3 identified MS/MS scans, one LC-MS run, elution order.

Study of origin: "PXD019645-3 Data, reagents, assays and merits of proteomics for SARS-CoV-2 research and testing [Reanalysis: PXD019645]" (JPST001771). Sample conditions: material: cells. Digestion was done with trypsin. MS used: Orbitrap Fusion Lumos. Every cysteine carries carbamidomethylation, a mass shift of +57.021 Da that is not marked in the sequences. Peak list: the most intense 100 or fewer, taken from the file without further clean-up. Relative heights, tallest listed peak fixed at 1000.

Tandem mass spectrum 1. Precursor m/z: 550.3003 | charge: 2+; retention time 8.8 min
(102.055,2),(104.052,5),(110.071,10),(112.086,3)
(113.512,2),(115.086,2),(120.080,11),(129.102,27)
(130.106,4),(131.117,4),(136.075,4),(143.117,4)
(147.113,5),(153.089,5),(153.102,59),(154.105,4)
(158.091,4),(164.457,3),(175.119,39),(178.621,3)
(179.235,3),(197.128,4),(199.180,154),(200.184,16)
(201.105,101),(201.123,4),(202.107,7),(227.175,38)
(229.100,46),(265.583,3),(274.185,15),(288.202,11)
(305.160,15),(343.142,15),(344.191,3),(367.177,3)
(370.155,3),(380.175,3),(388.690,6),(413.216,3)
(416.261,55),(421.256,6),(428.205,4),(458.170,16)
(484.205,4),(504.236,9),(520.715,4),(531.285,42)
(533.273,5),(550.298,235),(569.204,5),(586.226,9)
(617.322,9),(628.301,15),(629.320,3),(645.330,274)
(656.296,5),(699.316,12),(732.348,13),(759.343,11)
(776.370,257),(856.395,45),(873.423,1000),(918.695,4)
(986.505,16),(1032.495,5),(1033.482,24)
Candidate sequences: {"LLPMNDQIR": 0.99}
Molecular formula: C47H82N14O14S
Explained intensity: 89%
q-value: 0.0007
Explained peaks: imm. M (104.052), imm. R-NH3 (112.086), y1-NH3+ (158.091), y1+ (175.119), a2+ (199.180), a2+ M+1 (200.184), internal-PM-CO (201.105), internal-PM-CO M+1 (202.107), b2+ (227.175), internal-PM (229.100), y2+ (288.202), internal-PMN (343.142), y6-NH3++ (380.175), y6++ (388.690), y3+ (416.261), y7-H2O++ (428.205), internal-PMND (458.170), y4+ (531.285), precursor++ (550.298), internal-PMNDQ (586.226), y5-NH3+ (628.301), y5+ (645.330), internal-PMNDQI (699.316), y6-NH3+ (759.343), y6+ (776.370), y7-NH3+ (856.395), y7+ (873.423), y8+ (986.505)

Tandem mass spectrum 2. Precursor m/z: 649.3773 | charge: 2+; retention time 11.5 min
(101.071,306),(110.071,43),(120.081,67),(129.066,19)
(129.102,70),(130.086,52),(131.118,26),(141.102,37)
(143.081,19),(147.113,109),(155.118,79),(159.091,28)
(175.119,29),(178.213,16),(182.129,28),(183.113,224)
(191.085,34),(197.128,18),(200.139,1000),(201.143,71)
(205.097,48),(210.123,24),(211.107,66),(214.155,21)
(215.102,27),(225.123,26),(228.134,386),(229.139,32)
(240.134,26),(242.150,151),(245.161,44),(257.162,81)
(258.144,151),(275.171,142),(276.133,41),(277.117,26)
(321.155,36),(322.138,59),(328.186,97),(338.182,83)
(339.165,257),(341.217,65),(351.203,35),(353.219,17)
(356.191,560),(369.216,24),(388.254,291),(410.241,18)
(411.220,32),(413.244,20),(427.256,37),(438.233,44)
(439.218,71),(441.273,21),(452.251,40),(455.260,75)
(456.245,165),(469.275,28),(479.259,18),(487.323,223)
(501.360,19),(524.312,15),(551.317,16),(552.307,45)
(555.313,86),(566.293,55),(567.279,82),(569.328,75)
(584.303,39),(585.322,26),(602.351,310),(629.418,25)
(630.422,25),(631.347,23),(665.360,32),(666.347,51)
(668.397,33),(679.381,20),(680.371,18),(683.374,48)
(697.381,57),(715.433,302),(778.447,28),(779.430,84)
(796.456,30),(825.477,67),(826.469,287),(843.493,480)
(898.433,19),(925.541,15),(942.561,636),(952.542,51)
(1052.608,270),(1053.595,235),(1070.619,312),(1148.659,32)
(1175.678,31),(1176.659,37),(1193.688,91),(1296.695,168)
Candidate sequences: {"NLQVQIDVLQK": 0.99}
Molecular formula: C57H100N16O18
Explained intensity: 75%
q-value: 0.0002
Explained peaks: imm. Q (101.071), y1-H2O+ (129.102), y1-NH3+ (130.086), y1+ (147.113), a2+ (200.139), a2+ M+1 (201.143), b2-H2O+ (210.123), b2-NH3+ (211.107), internal-LQ-CO (214.155), internal-DV (215.102), b2+ (228.134), b2+ M+1 (229.139), internal-LQ (242.150), y2-H2O+ (257.162), y2-NH3+ (258.144), y2+ (275.171), internal-IDV (328.186), b3-H2O+ (338.182), b3-NH3+ (339.165), internal-LQV (341.217), b3+ (356.191), y3+ (388.254), y7-H2O++ (413.244), b4-NH3+ (438.233), internal-IDVL (441.273), b4+ (455.260), internal-VQID (456.245), internal-LQVQ (469.275), y4+ (487.323), b5-NH3+ (566.293), y5-NH3+ (585.322), y5+ (602.351), b6-NH3+ (679.381), y6+ (715.433), y7-H2O+ (825.477), y7-NH3+ (826.469), y7+ (843.493), y8-NH3+ (925.541), y8+ (942.561), y9-H2O+ (1052.608), y9-NH3+ (1053.595), y9+ (1070.619)

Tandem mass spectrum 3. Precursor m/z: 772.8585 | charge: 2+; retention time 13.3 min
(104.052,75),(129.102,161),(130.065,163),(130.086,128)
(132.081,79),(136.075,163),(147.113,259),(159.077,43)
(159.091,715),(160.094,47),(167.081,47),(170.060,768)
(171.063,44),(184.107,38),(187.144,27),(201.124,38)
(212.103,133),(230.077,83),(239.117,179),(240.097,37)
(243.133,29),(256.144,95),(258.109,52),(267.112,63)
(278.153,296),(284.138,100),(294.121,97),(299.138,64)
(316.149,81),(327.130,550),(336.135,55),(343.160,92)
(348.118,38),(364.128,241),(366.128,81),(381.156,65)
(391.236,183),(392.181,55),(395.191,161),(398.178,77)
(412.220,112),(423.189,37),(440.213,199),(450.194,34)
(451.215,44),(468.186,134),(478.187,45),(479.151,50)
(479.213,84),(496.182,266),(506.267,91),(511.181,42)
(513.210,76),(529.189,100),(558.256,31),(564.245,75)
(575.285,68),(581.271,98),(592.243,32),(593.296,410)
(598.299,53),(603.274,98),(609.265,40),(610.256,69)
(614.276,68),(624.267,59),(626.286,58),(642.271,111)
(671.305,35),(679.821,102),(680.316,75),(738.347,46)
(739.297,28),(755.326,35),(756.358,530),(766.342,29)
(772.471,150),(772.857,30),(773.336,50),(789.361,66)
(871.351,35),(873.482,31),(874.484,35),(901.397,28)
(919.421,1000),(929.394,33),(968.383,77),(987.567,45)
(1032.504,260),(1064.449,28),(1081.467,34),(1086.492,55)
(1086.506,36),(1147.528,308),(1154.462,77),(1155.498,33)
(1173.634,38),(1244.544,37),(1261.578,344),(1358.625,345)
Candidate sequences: {"WPNDIYYSDLMK": 0.99}
Molecular formula: C72H101N15O21S
Explained intensity: 68%
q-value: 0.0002
Explained peaks: imm. M (104.052), y1-H2O+ (129.102), y1-NH3+ (130.086), imm. Y (136.075), y1+ (147.113), imm. W (159.091), imm. W M+1 (160.094), internal-PN-CO (184.107), internal-PN (212.103), internal-ND (230.077), a2+ (256.144), y2+ (278.153), b2+ (284.138), internal-SDL (316.149), internal-PND (327.130), internal-NDI (343.160), internal-YSD-H2O (348.118), internal-YSD (366.128), b3-NH3+ (381.156), y3+ (391.236), internal-DIY (392.181), b3+ (398.178), internal-IYY (440.213), y7-H2O++ (451.215), internal-YSDL (479.213), b4-NH3+ (496.182), y4+ (506.267), b4+ (513.210), internal-YYSD (529.189), y5-H2O+ (575.285), y5+ (593.296), a5+ (598.299), internal-PNDIY (603.274), b5-NH3+ (609.265), b5+ (626.286), y11-NH3++ (671.305), y11++ (679.821), y11++ M+1 (680.316), y6-H2O+ (738.347), y6+ (756.358), internal-PNDIYY (766.342), precursor++ (772.857), b6+ (789.361), y7+ (919.421), y8+ (1032.504), y9+ (1147.528), b9+ (1154.462), y10-NH3+ (1244.544), y10+ (1261.578), y11+ (1358.625)